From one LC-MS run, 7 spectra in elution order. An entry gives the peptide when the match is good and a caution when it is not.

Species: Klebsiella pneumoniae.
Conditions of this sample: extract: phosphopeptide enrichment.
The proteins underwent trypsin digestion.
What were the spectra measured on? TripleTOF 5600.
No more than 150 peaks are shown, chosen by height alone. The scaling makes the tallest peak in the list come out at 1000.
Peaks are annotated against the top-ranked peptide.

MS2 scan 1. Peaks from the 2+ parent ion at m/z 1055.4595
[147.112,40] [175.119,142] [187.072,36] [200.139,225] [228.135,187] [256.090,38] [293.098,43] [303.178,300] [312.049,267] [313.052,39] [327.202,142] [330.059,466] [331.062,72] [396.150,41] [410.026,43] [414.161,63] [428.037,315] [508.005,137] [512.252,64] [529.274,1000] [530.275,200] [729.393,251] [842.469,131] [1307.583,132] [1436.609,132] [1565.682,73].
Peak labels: [(175.119, "y1 +R"), (303.178, "y2 +Q"), (529.274, "y4 +PE"), (729.393, "y6 +SI"), (842.469, "y7 +L"), (1307.583, "y9 +GC(+305.07)"), (1436.609, "y10 +E"), (1565.682, "y11 +E"), (512.252, "y4-NH3"), (256.090, "b3-H2O"), (414.161, "b5-H2O"), (187.072, "GE internal"), (530.275, "y4 iso1")]
ID: SGETGIEEGC(+305.07)LSIPEQR
Match probability: 85%
Order not shown by the fragments: S1-I6, G9-C10, S12-I13, P14-E15

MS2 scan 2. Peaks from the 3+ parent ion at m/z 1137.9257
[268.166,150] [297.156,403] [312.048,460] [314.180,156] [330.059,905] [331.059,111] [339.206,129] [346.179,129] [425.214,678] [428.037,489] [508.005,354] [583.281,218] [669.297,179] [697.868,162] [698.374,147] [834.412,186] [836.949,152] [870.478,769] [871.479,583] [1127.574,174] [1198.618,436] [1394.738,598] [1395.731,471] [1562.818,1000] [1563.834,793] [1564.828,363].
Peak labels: [(346.179, "y3 +NGR"), (870.478, "y8"), (1127.574, "y10 +QE"), (1198.618, "y11 +A"), (1394.738, "y13 +PV"), (697.868, "y13^2"), (1562.818, "y15 +PA"), (583.281, "b6"), (836.949, "y16-H2O^2"), (268.166, "APV internal"), (297.156, "APQ internal"), (425.214, "PQAQ internal"), (698.374, "y13^2 iso1"), (871.479, "y8 iso1"), (1395.731, "y13 iso1"), (1563.834, "y15 iso1"), (1564.828, "y15 iso2")]
ID: SAPQAQPIQPMQTQTIQPAPVAQEPVQTVNGR at M+1
Match probability: 55%

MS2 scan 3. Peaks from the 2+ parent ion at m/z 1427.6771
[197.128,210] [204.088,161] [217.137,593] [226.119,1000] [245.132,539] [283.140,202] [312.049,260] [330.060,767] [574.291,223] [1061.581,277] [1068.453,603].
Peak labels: [(1068.453, "y9"), (245.132, "b2 +MI"), (574.291, "b5 +LTD"), (217.137, "a2")]
ID: MILTDGKPTVDDDTGLISYEDQQGNK at M+1
Match probability: 60%

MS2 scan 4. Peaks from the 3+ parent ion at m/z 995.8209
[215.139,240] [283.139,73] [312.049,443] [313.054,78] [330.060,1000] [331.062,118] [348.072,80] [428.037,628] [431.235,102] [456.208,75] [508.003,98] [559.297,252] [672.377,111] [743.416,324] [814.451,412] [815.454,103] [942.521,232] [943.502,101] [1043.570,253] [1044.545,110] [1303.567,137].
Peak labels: [(431.235, "y4"), (559.297, "y5 +Q"), (672.377, "y6 +I"), (743.416, "y7 +A"), (814.451, "y8 +A"), (942.521, "y9 +Q"), (1043.570, "y10 +T"), (215.139, "b2 +TL"), (1303.567, "b11"), (456.208, "PVSGD internal"), (815.454, "y8 iso1")]
ID: TLLMDEQDHGYPVSGDALTQAAIQAANR
Match probability: 85%
Order not shown by the fragments: T1-L2, L3-Y11, P12-L18, A25-R28

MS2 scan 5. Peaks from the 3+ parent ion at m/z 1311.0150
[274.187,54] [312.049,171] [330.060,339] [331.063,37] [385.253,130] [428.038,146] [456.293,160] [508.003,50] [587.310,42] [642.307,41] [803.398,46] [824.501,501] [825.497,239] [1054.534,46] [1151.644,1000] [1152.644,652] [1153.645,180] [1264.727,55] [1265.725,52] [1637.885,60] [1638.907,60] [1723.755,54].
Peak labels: [(385.253, "y3 +PIR"), (456.293, "y4 +A"), (824.501, "y8"), (1151.644, "y11 +PTE"), (1264.727, "y12 +L"), (1637.885, "y16"), (642.307, "b6"), (825.497, "y8 iso1"), (1152.644, "y11 iso1"), (1153.645, "y11 iso2"), (1265.725, "y12 iso1")]
ID: IEVQGDLNNALTQQQGQLDGAVANSTLPTEPATVAPIR at M+1
Match probability: 55%

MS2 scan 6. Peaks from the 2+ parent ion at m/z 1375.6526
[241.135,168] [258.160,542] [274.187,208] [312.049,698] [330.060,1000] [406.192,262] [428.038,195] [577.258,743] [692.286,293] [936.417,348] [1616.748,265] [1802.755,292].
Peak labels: [(406.192, "y4"), (577.258, "y6 +GN"), (692.286, "y7 +D"), (936.417, "y9 +LM"), (1616.748, "y16"), (258.160, "a2")]
ID: WVEGLTFIGESASGHQILMDGNSGDK at M+2
Match probability: 60%

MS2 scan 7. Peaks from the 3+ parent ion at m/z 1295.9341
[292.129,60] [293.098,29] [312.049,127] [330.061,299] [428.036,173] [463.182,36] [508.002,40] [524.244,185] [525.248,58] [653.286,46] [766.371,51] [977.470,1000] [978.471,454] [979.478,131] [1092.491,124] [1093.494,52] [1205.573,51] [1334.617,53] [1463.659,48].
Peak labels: [(524.244, "y4"), (653.286, "y5 +E"), (766.371, "y6 +L"), (977.470, "y8 +PN"), (1092.491, "y9 +D"), (1205.573, "y10 +L"), (1334.617, "y11 +E"), (1463.659, "y12 +E"), (292.129, "b3 +AYG"), (463.182, "PSYD internal"), (525.248, "y4 iso1"), (978.471, "y8 iso1"), (979.478, "y8 iso2"), (1093.494, "y9 iso1")]
ID: AYGINDVQDIVHNPSYDMLFQEELDPNLEGYER at M+2
Match probability: 80%